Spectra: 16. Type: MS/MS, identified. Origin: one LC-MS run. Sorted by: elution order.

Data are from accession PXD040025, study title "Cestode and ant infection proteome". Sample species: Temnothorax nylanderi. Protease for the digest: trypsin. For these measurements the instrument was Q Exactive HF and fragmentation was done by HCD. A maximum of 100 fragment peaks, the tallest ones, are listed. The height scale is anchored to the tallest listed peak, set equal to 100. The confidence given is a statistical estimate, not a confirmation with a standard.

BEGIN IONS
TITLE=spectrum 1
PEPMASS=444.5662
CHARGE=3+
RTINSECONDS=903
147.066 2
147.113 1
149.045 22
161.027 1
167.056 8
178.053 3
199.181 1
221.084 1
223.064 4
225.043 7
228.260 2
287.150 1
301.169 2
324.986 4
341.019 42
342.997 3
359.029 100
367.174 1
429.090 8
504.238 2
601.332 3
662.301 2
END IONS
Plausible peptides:
- SAHAHLNPGTQAK (confidence 0.90)
PTMs: none
Mass error: +1.9 ppm
Peak annotations:
- 147.113: y1
- 301.169: y6 2+
- 367.174: b4
- 504.238: b5
- 601.332: y6

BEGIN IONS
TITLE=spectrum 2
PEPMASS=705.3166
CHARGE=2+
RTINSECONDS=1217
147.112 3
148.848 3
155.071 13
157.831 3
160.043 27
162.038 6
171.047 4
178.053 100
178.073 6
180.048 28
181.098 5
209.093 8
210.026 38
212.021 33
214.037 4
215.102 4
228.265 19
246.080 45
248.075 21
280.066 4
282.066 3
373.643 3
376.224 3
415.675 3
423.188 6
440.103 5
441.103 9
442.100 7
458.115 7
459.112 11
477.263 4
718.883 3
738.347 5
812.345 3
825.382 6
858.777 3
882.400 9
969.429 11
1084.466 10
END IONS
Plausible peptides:
- EPVDSGSC[+57.0215]TTGATK (confidence 0.90)
PTMs: carbamidomethylation on C8
Mass error: +3.3 ppm
Peak annotations:
- 147.112: y1
- 209.093: b2-H2O
- 376.224: y4
- 423.188: b4-H2O
- 477.263: y5
- 738.347: y7
- 825.382: y8
- 882.400: y9
- 969.429: y10
- 1084.466: y11

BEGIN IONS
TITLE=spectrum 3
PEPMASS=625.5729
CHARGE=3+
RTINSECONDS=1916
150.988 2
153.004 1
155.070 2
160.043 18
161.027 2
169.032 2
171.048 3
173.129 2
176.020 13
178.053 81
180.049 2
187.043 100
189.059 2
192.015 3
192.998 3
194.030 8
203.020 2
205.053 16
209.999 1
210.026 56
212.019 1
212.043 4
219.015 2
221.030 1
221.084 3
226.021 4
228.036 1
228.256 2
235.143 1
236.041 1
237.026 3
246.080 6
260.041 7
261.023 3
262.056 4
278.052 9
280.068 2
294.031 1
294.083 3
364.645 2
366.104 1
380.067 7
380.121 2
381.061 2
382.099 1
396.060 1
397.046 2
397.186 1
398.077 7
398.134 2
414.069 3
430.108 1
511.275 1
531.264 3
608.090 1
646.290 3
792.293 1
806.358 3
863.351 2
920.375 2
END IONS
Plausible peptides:
- AC[+57.0215]HEFM[+15.9949]YGGC[+57.0215]DGNANR (confidence 0.90)
PTMs: carbamidomethylation on C2, oxidation on M6 and carbamidomethylation on C10
Mass error: +2.0 ppm
Peak annotations:
- 531.264: y5
- 646.290: y6
- 792.293: b6
- 863.351: y8
- 920.375: y9

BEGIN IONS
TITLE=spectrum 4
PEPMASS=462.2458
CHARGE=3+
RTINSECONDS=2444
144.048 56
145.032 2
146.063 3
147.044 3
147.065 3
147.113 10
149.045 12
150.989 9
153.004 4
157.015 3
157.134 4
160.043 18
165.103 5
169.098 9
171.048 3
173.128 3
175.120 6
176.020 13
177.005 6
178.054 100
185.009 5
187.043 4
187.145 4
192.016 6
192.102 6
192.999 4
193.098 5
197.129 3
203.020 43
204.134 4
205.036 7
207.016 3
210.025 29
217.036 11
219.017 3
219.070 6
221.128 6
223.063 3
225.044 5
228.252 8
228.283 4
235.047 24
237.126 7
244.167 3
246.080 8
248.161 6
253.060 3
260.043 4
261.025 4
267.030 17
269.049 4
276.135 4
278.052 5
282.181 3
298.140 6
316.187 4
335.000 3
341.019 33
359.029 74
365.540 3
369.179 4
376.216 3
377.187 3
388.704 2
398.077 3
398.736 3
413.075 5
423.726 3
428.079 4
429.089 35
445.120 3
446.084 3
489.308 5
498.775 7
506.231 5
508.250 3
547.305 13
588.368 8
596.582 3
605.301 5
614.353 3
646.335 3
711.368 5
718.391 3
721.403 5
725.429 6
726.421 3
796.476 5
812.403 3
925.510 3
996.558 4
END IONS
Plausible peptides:
- AGYPAEAHVIQTK (confidence 0.90)
PTMs: none
Mass error: +0.7 ppm
Peak annotations:
- 147.113: y1
- 248.161: y2
- 376.216: y3
- 398.736: y7 2+
- 489.308: y4
- 498.775: y9 2+
- 547.305: y10 2+
- 588.368: y5
- 725.429: y6
- 796.476: y7
- 925.510: y8
- 996.558: y9

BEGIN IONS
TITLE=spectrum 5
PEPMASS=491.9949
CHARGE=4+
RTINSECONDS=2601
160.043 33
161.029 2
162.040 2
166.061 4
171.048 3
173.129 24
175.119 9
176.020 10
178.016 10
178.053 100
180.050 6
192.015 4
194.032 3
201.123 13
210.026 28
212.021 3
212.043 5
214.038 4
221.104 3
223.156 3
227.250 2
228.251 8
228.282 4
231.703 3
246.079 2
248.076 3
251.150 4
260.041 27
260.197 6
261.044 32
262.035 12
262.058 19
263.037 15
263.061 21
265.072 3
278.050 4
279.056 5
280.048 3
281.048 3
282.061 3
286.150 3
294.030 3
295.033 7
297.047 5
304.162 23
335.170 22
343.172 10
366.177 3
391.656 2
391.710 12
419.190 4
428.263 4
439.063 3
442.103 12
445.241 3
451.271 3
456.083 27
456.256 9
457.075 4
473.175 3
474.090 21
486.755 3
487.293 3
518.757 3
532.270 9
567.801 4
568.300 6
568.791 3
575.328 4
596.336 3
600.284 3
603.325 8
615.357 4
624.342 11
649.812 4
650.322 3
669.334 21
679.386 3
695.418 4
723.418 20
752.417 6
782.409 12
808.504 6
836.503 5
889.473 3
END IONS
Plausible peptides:
- RGELFYYM[+15.9949]HHQIQAR (confidence 0.90)
PTMs: oxidation on M8
Mass error: +1.5 ppm
Peak annotations:
- 175.119: y1
- 343.172: b3
- 428.263: a4
- 445.241: y7 2+
- 456.256: b4
- 518.757: y8 2+
- 575.328: a5
- 600.284: y9 2+
- 603.325: b5
- 615.357: y5
- 752.417: y6
- 889.473: y7

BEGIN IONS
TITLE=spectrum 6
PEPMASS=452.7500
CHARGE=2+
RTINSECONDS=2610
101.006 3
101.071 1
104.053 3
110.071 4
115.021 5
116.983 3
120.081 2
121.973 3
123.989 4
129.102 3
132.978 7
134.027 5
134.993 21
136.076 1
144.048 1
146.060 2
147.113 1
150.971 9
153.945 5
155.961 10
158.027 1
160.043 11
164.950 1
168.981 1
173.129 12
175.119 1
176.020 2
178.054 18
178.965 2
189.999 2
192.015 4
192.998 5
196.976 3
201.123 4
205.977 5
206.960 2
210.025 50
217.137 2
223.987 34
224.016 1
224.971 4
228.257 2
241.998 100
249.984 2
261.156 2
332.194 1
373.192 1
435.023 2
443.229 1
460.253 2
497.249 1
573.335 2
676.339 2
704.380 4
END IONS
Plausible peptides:
- SLMLQANK (confidence 0.90)
PTMs: none
Mass error: +0.7 ppm
Peak annotations:
- 101.071: imm(Q)
- 104.053: imm(M)
- 129.102: y1-H2O
- 147.113: y1
- 173.129: a2
- 201.123: b2
- 261.156: y2
- 332.194: y3
- 443.229: y4-NH3
- 460.253: y4
- 573.335: y5
- 704.380: y6

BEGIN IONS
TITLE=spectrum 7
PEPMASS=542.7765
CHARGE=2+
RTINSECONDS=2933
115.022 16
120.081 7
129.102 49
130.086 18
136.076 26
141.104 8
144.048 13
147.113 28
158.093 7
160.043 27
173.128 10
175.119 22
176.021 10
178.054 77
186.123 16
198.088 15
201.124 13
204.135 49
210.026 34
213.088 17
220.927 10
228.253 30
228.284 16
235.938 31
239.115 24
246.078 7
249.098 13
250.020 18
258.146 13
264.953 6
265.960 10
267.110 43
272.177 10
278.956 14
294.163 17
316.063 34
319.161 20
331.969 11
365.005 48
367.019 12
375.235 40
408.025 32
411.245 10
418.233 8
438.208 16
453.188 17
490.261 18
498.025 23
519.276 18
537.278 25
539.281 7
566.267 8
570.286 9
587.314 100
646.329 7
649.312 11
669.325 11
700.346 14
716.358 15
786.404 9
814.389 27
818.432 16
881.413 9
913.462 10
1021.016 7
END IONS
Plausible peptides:
- HEWITVDGK (confidence 0.99)
PTMs: none
Mass error: +3.3 ppm
Peak annotations:
- 129.102: y1-H2O
- 130.086: y1-NH3
- 147.113: y1
- 186.123: y2-H2O
- 204.135: y2
- 239.115: a2
- 249.098: b2-H2O
- 267.110: b2
- 319.161: y3
- 418.233: y4
- 453.188: b3
- 519.276: y5
- 566.267: b4
- 649.312: b5-H2O
- 818.432: y7
- 881.413: b7
Probable second peptide in the scan: ATQHVYNVEPDLSR/3 at m/z 543.61, with y1 175.119, y3 375.235, b4 438.208, y4 490.261, b5 537.278, y5 587.314, b6 700.346, y6 716.358, b7 814.389

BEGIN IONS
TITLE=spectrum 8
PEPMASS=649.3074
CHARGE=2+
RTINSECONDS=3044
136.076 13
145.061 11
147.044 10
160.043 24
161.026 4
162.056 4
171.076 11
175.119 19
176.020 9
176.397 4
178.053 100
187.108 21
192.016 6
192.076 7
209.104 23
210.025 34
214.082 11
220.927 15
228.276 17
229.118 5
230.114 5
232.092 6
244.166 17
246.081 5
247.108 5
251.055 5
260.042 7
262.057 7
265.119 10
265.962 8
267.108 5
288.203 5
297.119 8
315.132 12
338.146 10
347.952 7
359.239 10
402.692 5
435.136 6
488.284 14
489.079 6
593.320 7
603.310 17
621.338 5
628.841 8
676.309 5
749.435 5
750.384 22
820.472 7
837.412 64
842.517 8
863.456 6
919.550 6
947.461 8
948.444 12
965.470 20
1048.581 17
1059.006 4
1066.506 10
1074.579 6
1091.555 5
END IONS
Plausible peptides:
- SGSTQSFDEALR (confidence 0.99)
PTMs: none
Mass error: +4.3 ppm
Peak annotations:
- 145.061: b2
- 175.119: y1
- 214.082: b3-H2O
- 232.092: b3
- 288.203: y2
- 315.132: b4-H2O
- 359.239: y3
- 488.284: y4
- 603.310: y5
- 750.384: y6
- 837.412: y7
- 947.461: y8-H2O
- 948.444: y8-NH3
- 965.470: y8
- 1066.506: y9

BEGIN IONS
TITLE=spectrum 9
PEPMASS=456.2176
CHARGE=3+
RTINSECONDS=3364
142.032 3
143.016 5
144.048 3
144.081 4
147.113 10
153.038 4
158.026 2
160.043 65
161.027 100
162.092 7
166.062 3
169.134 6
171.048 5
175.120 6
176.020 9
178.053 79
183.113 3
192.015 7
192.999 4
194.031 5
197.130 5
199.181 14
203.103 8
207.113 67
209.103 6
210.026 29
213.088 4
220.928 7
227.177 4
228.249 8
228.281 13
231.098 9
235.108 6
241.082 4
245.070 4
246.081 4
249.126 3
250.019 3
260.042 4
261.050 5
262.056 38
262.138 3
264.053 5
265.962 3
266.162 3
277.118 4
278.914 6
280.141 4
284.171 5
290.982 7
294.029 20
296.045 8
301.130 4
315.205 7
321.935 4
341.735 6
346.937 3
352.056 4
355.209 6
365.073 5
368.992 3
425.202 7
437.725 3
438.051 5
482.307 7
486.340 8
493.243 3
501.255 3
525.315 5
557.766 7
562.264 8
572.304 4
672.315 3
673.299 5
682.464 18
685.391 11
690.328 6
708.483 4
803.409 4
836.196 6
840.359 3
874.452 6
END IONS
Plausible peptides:
- SFEEALQHYDK (confidence 0.90)
PTMs: none
Mass error: +7.9 ppm
Peak annotations:
- 147.113: y1
- 207.113: a2
- 235.108: b2
- 262.138: y2
- 425.202: y3
- 437.725: y7 2+
- 493.243: y8-H2O 2+
- 557.766: y9-H2O 2+
- 562.264: y4
- 672.315: y5-H2O
- 673.299: y5-NH3
- 690.328: y5
- 803.409: y6
- 874.452: y7

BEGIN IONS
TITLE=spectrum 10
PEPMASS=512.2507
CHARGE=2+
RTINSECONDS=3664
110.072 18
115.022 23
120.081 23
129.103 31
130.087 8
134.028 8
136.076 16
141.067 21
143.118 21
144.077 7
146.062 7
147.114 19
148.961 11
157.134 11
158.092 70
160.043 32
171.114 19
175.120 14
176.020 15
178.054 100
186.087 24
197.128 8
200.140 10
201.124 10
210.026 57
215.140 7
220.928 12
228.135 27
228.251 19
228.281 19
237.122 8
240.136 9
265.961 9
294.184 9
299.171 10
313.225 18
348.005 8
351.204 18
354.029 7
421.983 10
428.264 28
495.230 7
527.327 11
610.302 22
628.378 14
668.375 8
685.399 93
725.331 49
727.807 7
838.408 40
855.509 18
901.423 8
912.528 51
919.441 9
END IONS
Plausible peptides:
- NALDVC[+57.0215]GFK (confidence 0.99)
PTMs: carbamidomethylation on C6
Mass error: +1.3 ppm
Peak annotations:
- 120.081: imm(F)
- 129.103: y1-H2O
- 130.087: y1-NH3
- 147.114: y1
- 158.092: a2
- 186.087: b2
- 294.184: y2
- 299.171: b3
- 351.204: y3
- 610.302: y5
- 725.331: y6
- 838.408: y7

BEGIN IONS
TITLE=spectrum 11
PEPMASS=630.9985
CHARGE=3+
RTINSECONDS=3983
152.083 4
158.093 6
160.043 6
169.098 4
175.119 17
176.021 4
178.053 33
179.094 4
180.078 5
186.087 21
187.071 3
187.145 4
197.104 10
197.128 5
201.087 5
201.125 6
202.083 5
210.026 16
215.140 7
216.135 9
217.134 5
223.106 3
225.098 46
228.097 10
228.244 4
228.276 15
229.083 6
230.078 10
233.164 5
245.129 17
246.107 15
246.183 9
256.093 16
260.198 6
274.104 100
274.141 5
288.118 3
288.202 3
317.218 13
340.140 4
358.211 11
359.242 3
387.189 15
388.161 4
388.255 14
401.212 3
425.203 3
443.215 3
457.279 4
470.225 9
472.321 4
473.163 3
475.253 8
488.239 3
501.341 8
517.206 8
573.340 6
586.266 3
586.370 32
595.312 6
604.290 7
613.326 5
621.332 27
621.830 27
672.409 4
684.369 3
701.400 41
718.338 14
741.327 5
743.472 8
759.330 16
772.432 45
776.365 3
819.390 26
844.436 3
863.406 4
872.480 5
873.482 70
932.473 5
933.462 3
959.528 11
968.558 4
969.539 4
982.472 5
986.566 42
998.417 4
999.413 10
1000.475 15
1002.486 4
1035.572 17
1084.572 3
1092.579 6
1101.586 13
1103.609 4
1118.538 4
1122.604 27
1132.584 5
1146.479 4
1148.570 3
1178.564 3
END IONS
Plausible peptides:
- SKPFIVTGELTNENDVK (confidence 0.90)
PTMs: none
Mass error: +0.1 ppm
Peak annotations:
- 216.135: b2
- 246.183: y2
- 475.253: y4
- 573.340: b5
- 604.290: y5
- 672.409: b6
- 718.338: y6
- 819.390: y7
- 932.473: y8
- 959.528: b9
- 1118.538: y10

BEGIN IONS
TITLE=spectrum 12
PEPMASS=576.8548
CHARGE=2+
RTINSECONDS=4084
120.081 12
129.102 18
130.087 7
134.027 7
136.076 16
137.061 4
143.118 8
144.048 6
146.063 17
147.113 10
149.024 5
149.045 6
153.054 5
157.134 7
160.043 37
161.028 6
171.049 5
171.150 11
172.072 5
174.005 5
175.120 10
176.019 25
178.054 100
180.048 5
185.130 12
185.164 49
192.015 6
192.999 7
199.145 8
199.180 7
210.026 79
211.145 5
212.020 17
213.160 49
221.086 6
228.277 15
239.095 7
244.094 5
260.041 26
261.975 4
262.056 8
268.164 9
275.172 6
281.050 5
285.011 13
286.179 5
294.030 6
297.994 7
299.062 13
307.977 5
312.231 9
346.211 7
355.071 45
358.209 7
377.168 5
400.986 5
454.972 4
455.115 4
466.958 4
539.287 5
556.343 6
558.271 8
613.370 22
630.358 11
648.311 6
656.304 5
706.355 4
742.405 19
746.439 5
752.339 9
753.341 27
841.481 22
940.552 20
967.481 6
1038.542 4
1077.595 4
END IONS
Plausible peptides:
- VIVVEGPIAAGK (confidence 0.99)
PTMs: none
Mass error: +3.2 ppm
Peak annotations:
- 129.102: y1-H2O
- 130.087: y1-NH3
- 147.113: y1
- 185.164: a2
- 213.160: b2
- 268.164: internal-GPI
- 275.172: y3
- 312.231: b3
- 346.211: y4
- 556.343: y6
- 613.370: y7
- 742.405: y8
- 841.481: y9
- 940.552: y10

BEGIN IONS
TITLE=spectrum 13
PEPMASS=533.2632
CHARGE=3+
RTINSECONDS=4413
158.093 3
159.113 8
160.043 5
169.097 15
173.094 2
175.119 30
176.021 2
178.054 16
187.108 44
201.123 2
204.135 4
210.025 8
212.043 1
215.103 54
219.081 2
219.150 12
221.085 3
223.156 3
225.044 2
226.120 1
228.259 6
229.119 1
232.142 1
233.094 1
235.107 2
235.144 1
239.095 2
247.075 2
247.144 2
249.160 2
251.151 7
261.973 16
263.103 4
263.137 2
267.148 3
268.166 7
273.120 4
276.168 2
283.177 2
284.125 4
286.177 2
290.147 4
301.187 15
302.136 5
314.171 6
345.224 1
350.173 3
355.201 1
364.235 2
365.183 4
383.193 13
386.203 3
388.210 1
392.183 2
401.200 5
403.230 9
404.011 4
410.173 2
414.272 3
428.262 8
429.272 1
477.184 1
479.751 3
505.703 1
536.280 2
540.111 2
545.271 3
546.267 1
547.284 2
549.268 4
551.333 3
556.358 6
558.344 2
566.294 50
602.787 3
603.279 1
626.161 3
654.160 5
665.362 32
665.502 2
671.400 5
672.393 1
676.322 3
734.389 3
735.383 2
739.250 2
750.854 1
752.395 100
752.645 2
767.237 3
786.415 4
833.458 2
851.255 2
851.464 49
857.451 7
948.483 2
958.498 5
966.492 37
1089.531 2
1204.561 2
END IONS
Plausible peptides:
- VFFDMTADDKPVGR (confidence 0.90)
PTMs: none
Mass error: +4.5 ppm
Peak annotations:
- 158.093: y1-NH3
- 175.119: y1
- 219.150: a2
- 232.142: y2
- 247.144: b2
- 428.262: y4
- 479.751: y9 2+
- 545.271: y10 2+
- 556.358: y5
- 602.787: y11 2+
- 676.322: y12 2+
- 786.415: y7
- 857.451: y8
- 958.498: y9
- 1089.531: y10
- 1204.561: y11
Probable second peptide in the scan: VDVSVYLDR/2 at m/z 533.28, with b2 215.103, y2 290.147, b3 314.171, y3 403.230, y4 566.294, y5 665.362, y6 752.395, y7 851.464, y8 966.492

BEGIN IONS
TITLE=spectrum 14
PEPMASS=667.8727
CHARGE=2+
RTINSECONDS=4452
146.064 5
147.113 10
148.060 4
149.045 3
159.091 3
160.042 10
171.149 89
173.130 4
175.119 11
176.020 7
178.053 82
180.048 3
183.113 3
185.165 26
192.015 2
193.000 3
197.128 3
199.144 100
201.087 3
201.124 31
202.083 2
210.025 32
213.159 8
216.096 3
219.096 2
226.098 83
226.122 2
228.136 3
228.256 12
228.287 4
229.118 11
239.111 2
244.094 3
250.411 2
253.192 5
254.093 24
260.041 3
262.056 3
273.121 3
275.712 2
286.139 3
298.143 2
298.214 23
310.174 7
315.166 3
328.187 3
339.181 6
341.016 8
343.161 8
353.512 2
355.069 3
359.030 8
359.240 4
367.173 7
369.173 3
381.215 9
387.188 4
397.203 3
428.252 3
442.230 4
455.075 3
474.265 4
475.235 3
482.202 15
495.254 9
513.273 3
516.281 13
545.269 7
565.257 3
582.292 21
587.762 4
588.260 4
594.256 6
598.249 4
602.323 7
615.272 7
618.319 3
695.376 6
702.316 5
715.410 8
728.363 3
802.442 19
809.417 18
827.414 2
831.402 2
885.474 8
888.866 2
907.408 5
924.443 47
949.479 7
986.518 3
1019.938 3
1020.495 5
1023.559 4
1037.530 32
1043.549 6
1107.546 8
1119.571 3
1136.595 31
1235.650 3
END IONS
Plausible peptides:
- VVVIDNLSNAYK (confidence 0.99)
PTMs: none
Mass error: +5.0 ppm
Peak annotations:
- 147.113: y1
- 171.149: a2
- 199.144: b2
- 273.121: internal-SNA
- 298.214: b3
- 310.174: y2
- 315.166: internal-NLS
- 328.187: internal-VID
- 339.181: y6-H2O 2+
- 343.161: internal-IDN
- 381.215: y3
- 442.230: internal-VIDN
- 495.254: y4
- 565.257: y5-NH3
- 582.292: y5
- 695.376: y6
- 809.417: y7
- 907.408: y8-NH3
- 924.443: y8
- 1020.495: y9-NH3
- 1037.530: y9
- 1119.571: y10-NH3
- 1136.595: y10
- 1235.650: y11
Probable second peptide in the scan: DLGTM[+15.9949]SLQDAIR/2 at m/z 668.34, with y1 175.119, b2 229.118, b3 286.139, y3 359.240, b4 387.188, y4 474.265, y5 602.323, y6 715.410, y7 802.442, y8 949.479, y10 1107.546

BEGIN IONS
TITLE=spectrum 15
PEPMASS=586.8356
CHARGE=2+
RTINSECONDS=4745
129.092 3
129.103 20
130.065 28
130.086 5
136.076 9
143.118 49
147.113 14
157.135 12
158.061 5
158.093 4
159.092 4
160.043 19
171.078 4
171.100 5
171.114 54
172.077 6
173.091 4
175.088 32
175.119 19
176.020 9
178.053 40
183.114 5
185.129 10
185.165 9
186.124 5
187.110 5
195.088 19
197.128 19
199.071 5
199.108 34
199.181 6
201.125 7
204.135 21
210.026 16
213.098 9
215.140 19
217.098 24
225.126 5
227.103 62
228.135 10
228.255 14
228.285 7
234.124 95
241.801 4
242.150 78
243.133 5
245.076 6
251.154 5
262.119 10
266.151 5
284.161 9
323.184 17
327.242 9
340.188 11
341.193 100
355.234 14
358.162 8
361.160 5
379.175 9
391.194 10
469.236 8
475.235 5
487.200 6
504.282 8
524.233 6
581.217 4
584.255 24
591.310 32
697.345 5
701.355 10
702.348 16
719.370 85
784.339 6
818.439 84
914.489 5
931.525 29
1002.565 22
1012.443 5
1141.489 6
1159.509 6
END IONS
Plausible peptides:
- GLALVQSLSER (confidence 0.99)
PTMs: none
Mass error: +0.5 ppm
Peak annotations:
- 143.118: a2
- 158.093: y1-NH3
- 171.114: b2
- 175.119: y1
- 242.150: b3
- 327.242: a4
- 355.234: b4
- 391.194: y3
- 504.282: y4
- 591.310: y5
- 701.355: y6-H2O
- 702.348: y6-NH3
- 719.370: y6
- 818.439: y7
- 914.489: y8-NH3
- 931.525: y8
- 1002.565: y9

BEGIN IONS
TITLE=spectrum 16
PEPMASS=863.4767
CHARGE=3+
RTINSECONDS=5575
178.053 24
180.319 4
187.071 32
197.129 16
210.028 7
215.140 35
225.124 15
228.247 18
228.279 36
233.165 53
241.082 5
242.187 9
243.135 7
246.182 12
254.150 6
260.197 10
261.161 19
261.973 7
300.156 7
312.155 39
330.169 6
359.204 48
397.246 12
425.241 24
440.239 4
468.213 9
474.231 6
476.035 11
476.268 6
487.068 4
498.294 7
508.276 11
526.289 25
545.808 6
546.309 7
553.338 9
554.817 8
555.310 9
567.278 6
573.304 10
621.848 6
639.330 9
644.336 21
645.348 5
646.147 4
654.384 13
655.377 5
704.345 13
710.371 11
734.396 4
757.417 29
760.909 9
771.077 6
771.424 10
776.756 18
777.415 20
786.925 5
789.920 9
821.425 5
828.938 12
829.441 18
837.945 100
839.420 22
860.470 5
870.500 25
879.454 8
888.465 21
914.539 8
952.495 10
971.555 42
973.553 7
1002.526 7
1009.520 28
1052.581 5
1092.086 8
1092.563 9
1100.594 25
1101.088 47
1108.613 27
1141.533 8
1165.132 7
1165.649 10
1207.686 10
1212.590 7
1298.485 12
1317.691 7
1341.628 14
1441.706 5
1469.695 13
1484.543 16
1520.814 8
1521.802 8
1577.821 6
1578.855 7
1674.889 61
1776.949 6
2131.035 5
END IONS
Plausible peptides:
- FIKPVDLTPGPSEVHTILAVDSPR (confidence 0.99)
PTMs: none
Mass error: +2.8 ppm
Peak annotations:
- 197.129: internal-PV
- 215.140: internal-LT
- 233.165: a2
- 242.187: internal-IK
- 261.161: b2
- 312.155: internal-PVD
- 330.169: internal-DLT
- 359.204: y3
- 425.241: internal-PVDL
- 468.213: internal-PGPSE
- 474.231: y4
- 526.289: b10-NH3 2+
- 545.808: y10-H2O 2+
- 546.309: y10-H2O 2+ M+1
- 554.817: y10 2+
- 567.278: internal-PGPSEV
- 573.304: y5
- 644.336: y6
- 757.417: y7
- 760.909: y14 2+
- 776.756: y22 3+
- 828.938: y16-H2O 2+
- 829.441: y16-NH3 2+
- 837.945: y16 2+
- 870.500: y8
- 879.454: y17-H2O 2+
- 888.465: y17 2+
- 914.539: b8
- 971.555: y9
- 1002.526: y19 2+
- 1092.086: y21-NH3 2+
- 1100.594: y21 2+
- 1101.088: y21 2+ M+1
- 1108.613: y10
- 1165.649: b11
- 1207.686: y11
- 1520.814: y14
- 1577.821: y15
- 1674.889: y16